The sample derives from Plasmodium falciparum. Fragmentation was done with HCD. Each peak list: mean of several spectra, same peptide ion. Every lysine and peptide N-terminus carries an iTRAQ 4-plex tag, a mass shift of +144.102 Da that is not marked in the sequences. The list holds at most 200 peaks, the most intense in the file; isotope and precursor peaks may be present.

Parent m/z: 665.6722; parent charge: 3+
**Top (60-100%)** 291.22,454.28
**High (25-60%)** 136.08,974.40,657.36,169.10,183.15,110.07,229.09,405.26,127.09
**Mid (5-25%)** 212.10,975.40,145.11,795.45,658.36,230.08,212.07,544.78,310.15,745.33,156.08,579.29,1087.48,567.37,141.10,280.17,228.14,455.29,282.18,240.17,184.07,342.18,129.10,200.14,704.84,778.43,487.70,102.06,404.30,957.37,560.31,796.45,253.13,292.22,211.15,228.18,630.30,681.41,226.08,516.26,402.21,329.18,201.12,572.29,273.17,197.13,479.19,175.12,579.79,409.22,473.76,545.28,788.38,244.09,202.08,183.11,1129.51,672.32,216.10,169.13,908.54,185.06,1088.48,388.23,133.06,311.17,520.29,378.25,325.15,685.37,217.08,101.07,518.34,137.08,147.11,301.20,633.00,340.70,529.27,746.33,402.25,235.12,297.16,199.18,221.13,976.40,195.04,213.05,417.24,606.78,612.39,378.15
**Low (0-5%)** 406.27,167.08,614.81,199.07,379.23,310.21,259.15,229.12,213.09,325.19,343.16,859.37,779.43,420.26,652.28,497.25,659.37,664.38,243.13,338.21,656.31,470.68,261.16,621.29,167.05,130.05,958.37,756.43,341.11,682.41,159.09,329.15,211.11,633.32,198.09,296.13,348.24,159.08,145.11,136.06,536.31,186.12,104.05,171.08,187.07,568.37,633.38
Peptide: QENNDNDLINNLYK
Estimated confidence: 99%
Mods: only the fixed ones
Matched intensity: 36%
Bond coverage: 13 of 13
Peak annotations: imm(Q) 101.07; imm(E) 102.06; imm(Y) 136.08; imm(Y) M+1 137.08; tag ion 145.11; b1 273.17; y1 291.22; y1 M+1 292.22; internal INN 342.18; internal NDL 343.16; b2 402.21; y2 454.28; y2 M+1 455.29; b3 516.26; y3 567.37; y3 M+1 568.37; b4 630.30; y4 681.41; y4 M+1 682.41; b5 745.33; b5 M+1 746.33; y5-NH3 778.43; y5-NH3 M+1 779.43; y5 795.45; y5 M+1 796.45; b6 859.37; y6 908.54; b7-NH3 957.37; b7-NH3 M+1 958.37; b7 974.40; b7 M+1 975.40; b7 M+2 976.40; b8 1087.48; b8 M+1 1088.48